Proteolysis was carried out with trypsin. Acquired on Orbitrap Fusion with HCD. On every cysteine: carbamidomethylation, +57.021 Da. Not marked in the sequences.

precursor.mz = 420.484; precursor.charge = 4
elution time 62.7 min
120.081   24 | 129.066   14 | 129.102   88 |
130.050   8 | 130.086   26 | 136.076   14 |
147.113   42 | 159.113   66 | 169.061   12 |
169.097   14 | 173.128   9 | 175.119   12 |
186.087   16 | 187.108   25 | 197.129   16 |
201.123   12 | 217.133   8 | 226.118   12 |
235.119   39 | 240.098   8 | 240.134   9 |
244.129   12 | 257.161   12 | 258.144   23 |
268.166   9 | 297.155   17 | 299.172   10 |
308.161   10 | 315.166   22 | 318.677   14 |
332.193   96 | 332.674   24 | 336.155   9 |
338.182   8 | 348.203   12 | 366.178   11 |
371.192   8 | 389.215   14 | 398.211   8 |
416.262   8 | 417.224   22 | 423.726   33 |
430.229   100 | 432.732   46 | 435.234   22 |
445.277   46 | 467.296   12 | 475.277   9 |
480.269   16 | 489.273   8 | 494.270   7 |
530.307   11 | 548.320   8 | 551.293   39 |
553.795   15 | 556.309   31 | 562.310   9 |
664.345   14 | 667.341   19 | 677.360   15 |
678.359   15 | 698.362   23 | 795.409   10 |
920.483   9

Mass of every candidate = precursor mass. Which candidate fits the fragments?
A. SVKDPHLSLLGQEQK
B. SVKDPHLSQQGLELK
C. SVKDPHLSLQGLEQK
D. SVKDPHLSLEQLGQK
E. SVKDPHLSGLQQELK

Option D.

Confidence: 99%
Identified fragments: 129.102 = y1-H2O, 130.086 = y1-NH3, 147.113 = y1, 159.113 = a2, 169.097 = b2-H2O, 173.128 = int(LS-CO), 186.087 = int(GQ), 187.108 = b2, 201.123 = int(LS), 235.119 = int(PH), 244.129 = int(KD), 257.161 = y2-H2O, 258.144 = y2-NH3, 299.172 = int(QLG), 315.166 = y3-NH3, 332.193 = y3, 332.674 = b6++, 338.182 = int(HLS), 348.203 = int(PHL), 371.192 = int(LEQ), 389.215 = b7++, 423.726 = b8-H2O++, 430.229 = b4, 432.732 = b8++, 435.234 = int(PHLS), 445.277 = y4, 480.269 = b9-H2O++, 489.273 = b9++, 548.320 = int(PHLSL), 553.795 = b10++, 556.309 = y5-NH3, 664.345 = b6, 677.360 = int(PHLSLE)